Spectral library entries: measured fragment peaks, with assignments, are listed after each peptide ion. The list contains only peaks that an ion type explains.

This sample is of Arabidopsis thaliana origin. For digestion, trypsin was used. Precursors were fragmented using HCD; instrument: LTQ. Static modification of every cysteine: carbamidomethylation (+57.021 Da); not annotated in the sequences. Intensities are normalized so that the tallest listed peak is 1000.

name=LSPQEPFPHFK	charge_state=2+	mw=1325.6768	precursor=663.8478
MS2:
101.0710   220 (imm Q)
102.0551   193 (imm E)
110.0715   246 (imm H)
120.0808   695 (imm F)
129.1021   774 (y1-H2O)
130.0862   188 (y1-NH3)
147.1124   534 (y1)
173.1284   416 (a2)
201.1229   625 (b2)
294.1804   267 (y2)
355.1602   781 (internal PQE)
506.7486   135 (y8-NH3++)
528.2914   532 (y4)
563.7865   1000 (y9++)
772.4132   925 (y6)
883.4445   287 (y7-H2O)
901.4556   261 (y7)
1126.5731   219 (y9)
Reliability: confident, 99%